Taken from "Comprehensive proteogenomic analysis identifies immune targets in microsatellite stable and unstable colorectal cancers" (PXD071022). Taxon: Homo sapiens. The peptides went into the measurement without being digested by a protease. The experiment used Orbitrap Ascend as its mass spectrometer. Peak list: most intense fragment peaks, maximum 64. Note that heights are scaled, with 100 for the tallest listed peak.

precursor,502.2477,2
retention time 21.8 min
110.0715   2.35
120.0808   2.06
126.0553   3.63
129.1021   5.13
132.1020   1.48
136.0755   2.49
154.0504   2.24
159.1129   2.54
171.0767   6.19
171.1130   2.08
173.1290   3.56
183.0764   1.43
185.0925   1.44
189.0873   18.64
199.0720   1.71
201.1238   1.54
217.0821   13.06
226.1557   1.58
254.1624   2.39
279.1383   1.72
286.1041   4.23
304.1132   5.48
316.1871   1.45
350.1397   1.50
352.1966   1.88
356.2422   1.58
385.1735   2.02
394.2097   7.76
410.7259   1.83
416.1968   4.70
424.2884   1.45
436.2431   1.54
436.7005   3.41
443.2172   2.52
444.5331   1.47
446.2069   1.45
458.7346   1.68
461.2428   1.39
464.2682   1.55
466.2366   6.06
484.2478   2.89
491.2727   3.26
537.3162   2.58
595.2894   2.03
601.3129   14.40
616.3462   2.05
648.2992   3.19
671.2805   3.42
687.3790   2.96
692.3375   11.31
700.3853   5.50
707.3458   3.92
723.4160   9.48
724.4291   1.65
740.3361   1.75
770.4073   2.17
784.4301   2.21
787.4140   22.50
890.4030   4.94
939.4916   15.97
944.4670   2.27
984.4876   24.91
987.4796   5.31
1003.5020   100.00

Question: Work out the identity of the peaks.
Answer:
| m/z | ion |
|---|---|
| 132.10 | y1 +L |
| 279.14 | y2 +M[+15.9949] |
| 416.20 | y3 +H |
| 601.31 | y5 +GK |
| 700.39 | y6 +V |
| 787.41 | y7 +S |
| 394.21 | y7 2+ |
| 458.73 | y8 2+ +E |
| 217.08 | b2 +SE |
| 304.11 | b3 +S |
| 436.70 | b8 2+ |
| 352.20 | y3-CH4SO |
| 537.32 | y5-CH4SO |
| 723.42 | y7-CH4SO |
| 199.07 | b2-H2O |
| 286.10 | b3-H2O |
| 385.17 | b4-H2O |
| 707.35 | b7-H2O |
| 189.09 | a2 |
| 110.07 | imm H |

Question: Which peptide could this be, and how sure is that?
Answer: SESVGKHM[+15.9949]L
Certainty: 99%

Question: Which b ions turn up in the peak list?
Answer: b2, b3 and b8.